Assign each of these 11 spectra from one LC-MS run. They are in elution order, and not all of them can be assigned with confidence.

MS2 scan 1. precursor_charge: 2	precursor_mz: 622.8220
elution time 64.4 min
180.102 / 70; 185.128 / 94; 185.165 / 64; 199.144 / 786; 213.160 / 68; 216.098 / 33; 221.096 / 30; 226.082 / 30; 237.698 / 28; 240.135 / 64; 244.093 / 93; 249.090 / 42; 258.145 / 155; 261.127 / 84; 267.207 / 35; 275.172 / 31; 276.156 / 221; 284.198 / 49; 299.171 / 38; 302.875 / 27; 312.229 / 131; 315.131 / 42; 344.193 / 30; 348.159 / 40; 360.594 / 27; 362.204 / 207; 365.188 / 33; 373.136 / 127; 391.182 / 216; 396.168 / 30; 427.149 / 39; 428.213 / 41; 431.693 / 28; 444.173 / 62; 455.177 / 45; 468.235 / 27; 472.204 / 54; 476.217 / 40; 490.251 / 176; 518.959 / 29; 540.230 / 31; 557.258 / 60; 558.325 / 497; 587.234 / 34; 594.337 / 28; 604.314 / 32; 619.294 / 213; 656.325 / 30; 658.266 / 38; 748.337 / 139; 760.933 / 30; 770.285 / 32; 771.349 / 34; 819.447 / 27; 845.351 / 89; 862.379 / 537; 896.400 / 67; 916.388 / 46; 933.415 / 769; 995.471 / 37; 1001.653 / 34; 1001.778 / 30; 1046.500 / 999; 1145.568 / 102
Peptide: VVLANEEVDEK (0.99)
Modifications: none; Calculated mass: 1243.6296 Da; Explained intensity: 73%; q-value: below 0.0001; Species: Chlorobaculum tepidum
Peaks accounted for: 1046.500 y9 | 199.144 b2 | 933.415 y8 | 862.379 y7 | 276.156 y2 | 391.182 y3 | 619.294 y5 | 490.251 y4 | 258.145 y2-H2O | 748.337 y6 | 312.229 b3 | 373.136 NEE internal | 1145.568 y10 | 185.128 LA internal | 244.093 NE internal | 845.351 y7-NH3 | 213.160 VL internal | 185.165 VL-CO internal | 444.173 ANEE internal | 472.204 NEEV internal | 284.198 VLA internal | 916.388 y8-NH3 | 315.131 ANE internal | 428.213 LANE internal | 299.171 LAN internal | 216.098 NE-CO internal | 226.082 NE-H2O internal | 431.693 y7^2

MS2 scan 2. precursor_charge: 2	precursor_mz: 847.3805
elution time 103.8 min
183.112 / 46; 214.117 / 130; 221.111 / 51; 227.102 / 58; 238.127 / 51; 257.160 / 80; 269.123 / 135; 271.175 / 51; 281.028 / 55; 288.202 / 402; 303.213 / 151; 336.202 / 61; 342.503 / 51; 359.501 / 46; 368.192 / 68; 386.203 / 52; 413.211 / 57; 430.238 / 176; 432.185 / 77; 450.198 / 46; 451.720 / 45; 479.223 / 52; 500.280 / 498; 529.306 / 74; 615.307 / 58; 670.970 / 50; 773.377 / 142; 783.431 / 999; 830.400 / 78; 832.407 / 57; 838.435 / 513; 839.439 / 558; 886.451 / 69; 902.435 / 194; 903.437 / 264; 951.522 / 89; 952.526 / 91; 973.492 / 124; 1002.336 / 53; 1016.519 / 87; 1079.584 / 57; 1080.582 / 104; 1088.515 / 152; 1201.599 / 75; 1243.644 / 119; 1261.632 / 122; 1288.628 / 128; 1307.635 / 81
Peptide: GNDAAEYAIGFM[+15.9949]YQK (0.60)
Peaks accounted for: 902.435 y7 | 973.492 y8 | 257.160 y2-H2O | 451.720 y7^2
Likely also present: VGGATYQIPM[+15.9949]EVPASR (2+, m/z 846.42): 214.117 b3 | 386.203 b5 | 430.238 y4 | 529.306 y5

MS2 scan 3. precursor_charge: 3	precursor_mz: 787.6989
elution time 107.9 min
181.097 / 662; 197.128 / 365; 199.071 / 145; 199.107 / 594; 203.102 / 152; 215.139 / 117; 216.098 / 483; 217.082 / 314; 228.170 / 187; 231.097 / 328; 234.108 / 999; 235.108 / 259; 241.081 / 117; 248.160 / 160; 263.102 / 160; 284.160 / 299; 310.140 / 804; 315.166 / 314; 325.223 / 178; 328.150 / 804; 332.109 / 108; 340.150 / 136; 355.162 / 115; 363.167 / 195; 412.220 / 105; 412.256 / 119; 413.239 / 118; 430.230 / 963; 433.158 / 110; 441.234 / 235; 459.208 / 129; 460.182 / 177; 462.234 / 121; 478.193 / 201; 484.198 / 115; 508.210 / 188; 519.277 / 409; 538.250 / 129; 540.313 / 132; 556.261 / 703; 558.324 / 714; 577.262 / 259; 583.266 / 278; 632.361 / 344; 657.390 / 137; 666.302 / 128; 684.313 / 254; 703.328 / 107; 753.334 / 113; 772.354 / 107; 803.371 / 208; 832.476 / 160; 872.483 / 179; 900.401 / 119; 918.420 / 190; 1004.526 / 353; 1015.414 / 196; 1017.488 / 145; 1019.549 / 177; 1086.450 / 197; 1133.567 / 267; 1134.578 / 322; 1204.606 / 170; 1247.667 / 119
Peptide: GHGTMVTSEDAAAEGDTVIGDVTK (0.99)
Modifications: none; Calculated mass: 2360.0802 Da; Explained intensity: 23%; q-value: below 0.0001; Species: Chlorobaculum tepidum
Peaks accounted for: 519.277 y5 | 1004.526 y10 | 632.361 y6 | 1134.578 y11 13C | 583.266 b6 | 1133.567 y11 | 684.313 b7 | 1086.450 b11 | 1015.414 b10 | 508.210 b10^2 | 1204.606 y12 | 832.476 y8 | 248.160 y2 | 666.302 b7-H2O | 484.198 b5 | 753.334 b8-H2O | 433.158 TSED internal | 332.109 SED internal

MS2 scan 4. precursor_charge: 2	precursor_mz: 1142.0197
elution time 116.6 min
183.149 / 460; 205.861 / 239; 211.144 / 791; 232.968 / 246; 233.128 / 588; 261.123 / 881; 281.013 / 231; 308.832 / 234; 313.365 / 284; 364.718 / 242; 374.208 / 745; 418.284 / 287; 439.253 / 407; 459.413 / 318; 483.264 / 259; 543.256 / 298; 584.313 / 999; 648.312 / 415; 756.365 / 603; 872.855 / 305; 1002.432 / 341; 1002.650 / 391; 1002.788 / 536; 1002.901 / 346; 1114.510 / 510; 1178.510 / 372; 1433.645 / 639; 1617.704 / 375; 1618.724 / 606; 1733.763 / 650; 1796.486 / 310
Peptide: YPLIDGQGNFGSVDGDSPAAM[+15.9949]R (0.60)
Peaks accounted for: 584.313 b5-H2O | 261.123 b2 | 374.208 b3 | 1618.724 b16-NH3 | 756.365 y8-CH4SO | 233.128 a2 | 1114.510 y12-CH4SO | 648.312 y6 | 439.253 PLID internal | 1617.704 b16-H2O | 1178.510 y12

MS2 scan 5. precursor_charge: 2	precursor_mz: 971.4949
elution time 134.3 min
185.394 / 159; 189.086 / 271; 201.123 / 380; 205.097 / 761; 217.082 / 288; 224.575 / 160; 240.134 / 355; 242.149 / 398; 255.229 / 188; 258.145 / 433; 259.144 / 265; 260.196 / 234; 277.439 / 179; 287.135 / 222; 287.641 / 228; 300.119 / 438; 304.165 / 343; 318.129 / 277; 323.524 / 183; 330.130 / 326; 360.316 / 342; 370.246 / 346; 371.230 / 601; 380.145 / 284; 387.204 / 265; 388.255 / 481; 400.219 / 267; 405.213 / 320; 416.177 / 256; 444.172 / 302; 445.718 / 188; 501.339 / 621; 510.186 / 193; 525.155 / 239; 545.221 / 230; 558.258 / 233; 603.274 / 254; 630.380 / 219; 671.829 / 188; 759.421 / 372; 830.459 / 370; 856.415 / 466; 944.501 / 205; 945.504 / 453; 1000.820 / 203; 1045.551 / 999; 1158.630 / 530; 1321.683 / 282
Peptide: FGVTSEYLTNAEEIQIK (0.99)
Modifications: none; Calculated mass: 1940.9731 Da; Explained intensity: 72%; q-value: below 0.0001; Species: Chlorobaculum tepidum
Peaks accounted for: 1045.551 y9 | 205.097 b2 | 501.339 y4 | 371.230 y3-NH3 | 1158.630 y10 | 388.255 y3 | 300.119 TSE-H2O internal | 258.145 GVT internal | 242.149 IQ internal | 201.123 VT internal | 759.421 y6 | 830.459 y7 | 240.134 GVT-H2O internal | 370.246 y3-H2O | 304.165 b3 | 330.130 AEE internal | 405.213 b4 | 444.172 NAEE internal | 217.082 SE internal | 380.145 SEY internal | 318.129 TSE internal | 189.086 TS internal | 400.219 LTNA internal | 387.204 b4-H2O | 416.177 TNAE internal | 603.274 b6-H2O | 260.196 y2 | 287.135 TNA internal | 630.380 y5 | 944.501 y8

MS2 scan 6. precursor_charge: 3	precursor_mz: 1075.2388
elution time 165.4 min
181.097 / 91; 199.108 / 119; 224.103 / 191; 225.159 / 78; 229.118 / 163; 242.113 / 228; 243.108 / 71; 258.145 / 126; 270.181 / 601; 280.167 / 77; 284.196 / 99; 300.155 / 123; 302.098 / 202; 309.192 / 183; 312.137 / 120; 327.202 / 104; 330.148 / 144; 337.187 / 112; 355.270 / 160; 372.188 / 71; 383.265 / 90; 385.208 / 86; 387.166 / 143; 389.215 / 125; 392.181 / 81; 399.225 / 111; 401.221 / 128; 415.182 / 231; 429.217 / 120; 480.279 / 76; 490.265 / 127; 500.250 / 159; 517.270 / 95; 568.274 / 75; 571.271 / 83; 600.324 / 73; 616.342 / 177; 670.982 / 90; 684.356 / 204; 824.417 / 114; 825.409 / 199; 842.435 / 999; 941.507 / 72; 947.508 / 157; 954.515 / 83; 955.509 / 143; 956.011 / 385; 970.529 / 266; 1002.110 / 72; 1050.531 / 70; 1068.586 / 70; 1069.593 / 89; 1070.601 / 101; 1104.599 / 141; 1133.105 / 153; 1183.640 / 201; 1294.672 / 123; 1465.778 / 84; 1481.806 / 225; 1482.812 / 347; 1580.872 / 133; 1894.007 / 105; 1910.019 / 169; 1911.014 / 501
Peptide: VGLIDADLYGPSIPTMVGLQNVKPEVQNQK (0.90)
Modifications: none; Calculated mass: 3222.6958 Da; Explained intensity: 71%; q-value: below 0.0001; Species: Chlorobaculum tepidum
Peaks accounted for: 842.435 y7 | 270.181 b3 | 1482.812 y13 13C | 970.529 y8 | 415.182 IDAD internal | 242.113 GPS internal | 1481.806 y13 | 684.356 b7 | 302.098 DAD internal | 1183.640 y10 | 825.409 y7-NH3 | 224.103 GPS-H2O internal | 616.342 y5 | 1910.019 y17 | 229.118 ID internal | 355.270 a4 | 500.250 y4-NH3 | 330.148 PTM internal | 955.509 y17^2 | 1580.872 y14 | 401.221 MVGL internal | 258.145 y2-NH3 | 389.215 y3 | 300.155 IDA internal | 1294.672 y11-NH3 | 312.137 PTM-H2O internal | 429.217 PTMV internal | 199.108 PT internal | 824.417 y7-H2O | 399.225 GLID internal | 1070.601 y9 13C | 284.196 GLI internal | 517.270 y4 | 181.097 PT-H2O internal | 383.265 b4 | 1069.593 y9 | 392.181 DLY internal | 480.279 b5-H2O | 568.274 PEVQN internal | 243.108 QN internal | 372.188 y3-NH3

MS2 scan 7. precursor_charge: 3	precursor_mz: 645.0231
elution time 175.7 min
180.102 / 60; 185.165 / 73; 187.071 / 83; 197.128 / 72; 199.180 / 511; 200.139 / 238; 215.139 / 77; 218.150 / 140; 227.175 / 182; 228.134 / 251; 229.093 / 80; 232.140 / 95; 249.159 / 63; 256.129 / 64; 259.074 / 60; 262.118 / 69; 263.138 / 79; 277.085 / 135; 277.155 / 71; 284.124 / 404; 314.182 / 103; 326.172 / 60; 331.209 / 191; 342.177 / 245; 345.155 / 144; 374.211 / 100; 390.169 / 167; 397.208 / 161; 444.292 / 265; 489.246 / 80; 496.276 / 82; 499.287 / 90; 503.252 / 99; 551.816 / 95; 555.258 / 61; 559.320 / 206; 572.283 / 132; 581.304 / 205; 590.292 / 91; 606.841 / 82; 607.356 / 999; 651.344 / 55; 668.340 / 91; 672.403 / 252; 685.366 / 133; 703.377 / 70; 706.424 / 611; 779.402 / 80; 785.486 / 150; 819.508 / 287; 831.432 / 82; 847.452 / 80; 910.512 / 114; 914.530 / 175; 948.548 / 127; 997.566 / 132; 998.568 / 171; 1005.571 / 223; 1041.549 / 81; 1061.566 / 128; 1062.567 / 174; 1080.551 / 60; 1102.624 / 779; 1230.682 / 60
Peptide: NLNFTIQPGELVYIVGR (0.99)
Modifications: none; Calculated mass: 1932.0469 Da; Explained intensity: 60%; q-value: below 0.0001; Species: Chlorobaculum tepidum
Peaks accounted for: 607.356 y5 | 1102.624 y10 | 706.424 y6 | 284.124 PGE internal | 819.508 y7 | 444.292 y4 | 228.134 b2 | 342.177 b3 | 200.139 a2 | 1005.571 y9 | 331.209 y3 | 397.208 PGEL internal | 685.366 b6-H2O | 572.283 b5-H2O | 948.548 y8 | 314.182 a3 | 232.140 y2 | 551.816 y10^2 | 590.292 b5 | 187.071 GE internal | 496.276 PGELV internal | 606.841 y11-H2O^2 | 831.432 b7 | 489.246 b4 | 263.138 VY internal | 215.139 TI internal | 197.128 TI-H2O internal | 277.155 YI internal | 703.377 b6 | 262.118 NF internal | 249.159 YI-CO internal | 1230.682 y11

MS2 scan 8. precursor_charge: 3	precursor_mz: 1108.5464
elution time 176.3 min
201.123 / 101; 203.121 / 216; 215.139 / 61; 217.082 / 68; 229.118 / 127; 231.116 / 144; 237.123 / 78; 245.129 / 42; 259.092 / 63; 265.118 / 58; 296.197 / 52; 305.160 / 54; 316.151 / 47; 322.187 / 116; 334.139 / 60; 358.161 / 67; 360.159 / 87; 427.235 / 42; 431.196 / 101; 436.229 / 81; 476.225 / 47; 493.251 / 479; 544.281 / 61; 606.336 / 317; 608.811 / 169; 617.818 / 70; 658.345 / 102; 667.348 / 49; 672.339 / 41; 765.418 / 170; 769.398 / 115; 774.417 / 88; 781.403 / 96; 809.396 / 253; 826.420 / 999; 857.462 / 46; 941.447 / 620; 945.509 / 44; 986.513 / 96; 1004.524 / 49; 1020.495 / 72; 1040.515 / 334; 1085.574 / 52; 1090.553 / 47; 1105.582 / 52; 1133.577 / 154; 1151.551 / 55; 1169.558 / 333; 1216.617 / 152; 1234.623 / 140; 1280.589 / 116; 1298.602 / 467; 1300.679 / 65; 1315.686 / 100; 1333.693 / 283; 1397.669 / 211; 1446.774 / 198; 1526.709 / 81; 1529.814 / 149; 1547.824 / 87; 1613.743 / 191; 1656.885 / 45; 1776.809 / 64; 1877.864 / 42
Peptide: MVEAIQHPNITVLTYSEVEEVDGYIGNFR (0.99)
Modifications: none; Calculated mass: 3322.6180 Da; Explained intensity: 91%; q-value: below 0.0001; Species: Chlorobaculum tepidum
Peaks accounted for: 826.420 y7 | 941.447 y8 | 493.251 y4 | 1298.602 y11 | 1040.515 y9 | 1169.558 y10 | 606.336 y5 | 1333.693 b12 | 809.396 b7 | 203.121 a2 | 1397.669 y12 | 1446.774 b13 | 1613.743 y14 | 608.811 b11-H2O^2 | 1133.577 b10 | 1216.617 b11-H2O | 1529.814 b14-H2O | 231.116 b2 | 1234.623 b11 | 229.118 VE internal | 1280.589 y11-H2O | 322.187 y2 | 769.398 y6 | 658.345 b12-H2O^2 | 201.123 TV internal | 431.196 b4 | 1315.686 b12-H2O | 781.403 a7 | 774.417 b14^2 | 360.159 b3 | 1547.824 b14 | 436.229 y3 | 1526.709 y13 | 237.123 TY-CO internal | 1020.495 b9 | 617.818 b11^2 | 217.082 SE internal | 358.161 EVE internal | 1776.809 y15 | 259.092 EE internal | 215.139 IT internal | 544.281 b5 | 265.118 TY internal | 1151.551 y10-H2O | 305.160 y2-NH3 | 1105.582 a10 | 667.348 b12^2 | 316.151 SEV internal | 476.225 y4-NH3 | 1877.864 y16 | 672.339 b6

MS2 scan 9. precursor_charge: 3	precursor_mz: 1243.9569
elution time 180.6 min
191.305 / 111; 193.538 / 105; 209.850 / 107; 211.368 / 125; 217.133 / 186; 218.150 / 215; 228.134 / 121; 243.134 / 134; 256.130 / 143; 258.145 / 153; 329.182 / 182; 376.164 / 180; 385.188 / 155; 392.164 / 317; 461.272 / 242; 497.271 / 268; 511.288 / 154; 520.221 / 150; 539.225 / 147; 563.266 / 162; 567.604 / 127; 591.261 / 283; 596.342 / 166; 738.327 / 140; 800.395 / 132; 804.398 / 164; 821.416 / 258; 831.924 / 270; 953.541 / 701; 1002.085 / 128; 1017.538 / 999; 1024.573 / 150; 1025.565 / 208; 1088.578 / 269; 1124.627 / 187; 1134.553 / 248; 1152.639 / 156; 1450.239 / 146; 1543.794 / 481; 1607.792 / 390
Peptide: IASGLSPASQLVYNNFIEAFPFM[+15.9949]QAPVNM[+15.9949]VSGVAK (0.90)
Modifications: oxidation on M23 and oxidation on M29; Calculated mass: 3728.8582 Da; Explained intensity: 75%; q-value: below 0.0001; Species: Chlorobaculum tepidum
Peaks accounted for: 1017.538 y10 | 953.541 y10-CH4SO | 1543.794 y15-CH4SO | 1607.792 y15 | 392.164 PFM[+15.9949] internal | 591.261 PFM[+15.9949]QA internal | 1088.578 y11 | 497.271 PASQL internal | 821.416 y8 | 461.272 y5 | 218.150 y2 | 1025.565 b11 | 1124.627 b12 | 329.182 b4 | 376.164 NNF internal | 596.342 PASQLV internal | 804.398 y15^2 | 1152.639 y12-CH4SO | 511.288 b6-H2O | 258.145 SGL internal | 1024.573 y11-CH4SO | 520.221 PFM[+15.9949]Q internal | 539.225 YNNF internal | 256.130 SPA internal | 228.134 GVA internal

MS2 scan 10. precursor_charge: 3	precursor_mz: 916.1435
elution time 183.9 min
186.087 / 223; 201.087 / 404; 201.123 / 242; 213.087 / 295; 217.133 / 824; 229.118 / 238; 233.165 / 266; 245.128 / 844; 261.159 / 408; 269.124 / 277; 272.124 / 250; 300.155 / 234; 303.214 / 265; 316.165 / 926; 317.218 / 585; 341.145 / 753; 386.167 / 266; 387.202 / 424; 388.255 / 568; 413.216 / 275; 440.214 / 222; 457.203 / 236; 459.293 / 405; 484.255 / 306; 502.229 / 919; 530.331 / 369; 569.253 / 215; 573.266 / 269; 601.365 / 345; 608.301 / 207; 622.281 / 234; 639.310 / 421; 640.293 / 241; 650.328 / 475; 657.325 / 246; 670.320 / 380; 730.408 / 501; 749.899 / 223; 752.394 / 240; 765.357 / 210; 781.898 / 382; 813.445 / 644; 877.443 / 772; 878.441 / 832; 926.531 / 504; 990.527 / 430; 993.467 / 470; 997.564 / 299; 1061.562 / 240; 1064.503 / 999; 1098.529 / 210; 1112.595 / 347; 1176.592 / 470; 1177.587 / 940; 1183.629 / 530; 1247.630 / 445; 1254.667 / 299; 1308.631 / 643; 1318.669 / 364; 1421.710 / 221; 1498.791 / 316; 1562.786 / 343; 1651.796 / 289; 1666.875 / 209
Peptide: AEANATVIFVPAPFAADAIM[+15.9949]EAAAAGLK (0.99)
Modifications: oxidation on M20; Calculated mass: 2745.4048 Da; Explained intensity: 61%; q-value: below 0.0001; Species: Chlorobaculum tepidum
Peaks accounted for: 316.165 APF internal | 502.229 PFAAD internal | 878.441 y9 13C | 877.443 y9 | 813.445 y9-CH4SO | 317.218 y3 | 388.255 y4 | 1183.629 y13-CH4SO | 926.531 y10-CH4SO | 730.408 y8 | 1176.592 y12 | 1247.630 y13 | 990.527 y10 | 387.202 APFA internal | 639.310 b7-H2O | 459.293 y5 | 201.087 b2 | 781.898 y16^2 | 530.331 y6 | 1318.669 y14 | 1112.595 y12-CH4SO | 601.365 y7 | 1562.786 y16 | 1498.791 y16-CH4SO | 484.255 PAPFA internal | 997.564 y11-CH4SO | 1254.667 y14-CH4SO | 413.216 PAPF internal | 573.266 PFAADA internal | 386.167 b4 | 272.124 b3 | 657.325 b7 | 640.293 b7-NH3 | 1061.562 y11 | 752.394 b8-H2O | 457.203 b5 | 300.155 DAI internal | 749.899 y16-CH4SO^2 | 1666.875 y18-CH4SO

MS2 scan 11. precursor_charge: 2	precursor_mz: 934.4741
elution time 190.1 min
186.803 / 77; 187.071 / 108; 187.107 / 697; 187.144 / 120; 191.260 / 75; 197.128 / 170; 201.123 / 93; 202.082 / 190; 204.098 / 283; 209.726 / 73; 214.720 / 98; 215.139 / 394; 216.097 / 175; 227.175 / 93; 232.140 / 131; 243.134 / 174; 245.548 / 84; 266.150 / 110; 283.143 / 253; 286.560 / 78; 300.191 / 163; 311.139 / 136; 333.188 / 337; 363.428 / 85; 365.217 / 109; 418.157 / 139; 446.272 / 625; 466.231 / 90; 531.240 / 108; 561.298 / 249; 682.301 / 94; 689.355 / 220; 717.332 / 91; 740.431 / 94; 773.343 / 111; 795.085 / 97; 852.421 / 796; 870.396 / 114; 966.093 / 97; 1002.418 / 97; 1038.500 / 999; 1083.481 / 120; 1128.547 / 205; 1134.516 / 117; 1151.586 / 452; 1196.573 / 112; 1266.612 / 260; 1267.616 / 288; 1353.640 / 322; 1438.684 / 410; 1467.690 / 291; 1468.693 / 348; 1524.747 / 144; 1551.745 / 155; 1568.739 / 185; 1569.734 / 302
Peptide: YFSGEDLDRILELIGQ (0.90)
Modifications: none; Calculated mass: 1866.9363 Da; Explained intensity: 20%; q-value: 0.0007; Species: Chlorobaculum tepidum
Peaks accounted for: 852.421 b15-H2O^2 | 1438.684 b12 | 204.098 y2 | 283.143 a2 | 1551.745 b13 | 311.139 b2 | 1083.481 b9 | 1196.573 b10 | 187.071 y2-NH3

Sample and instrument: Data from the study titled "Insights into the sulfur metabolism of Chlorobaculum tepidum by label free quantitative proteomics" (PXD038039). organism=Chlorobaculum tepidum TLS. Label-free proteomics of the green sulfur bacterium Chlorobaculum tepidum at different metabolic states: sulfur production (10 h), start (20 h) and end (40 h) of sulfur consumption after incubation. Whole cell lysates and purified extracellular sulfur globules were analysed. Conditions of this sample: material: whole cell lysate; time: 20 hours post incubation. Enzymatic digestion was performed using trypsin. Fragmentation technique: HCD.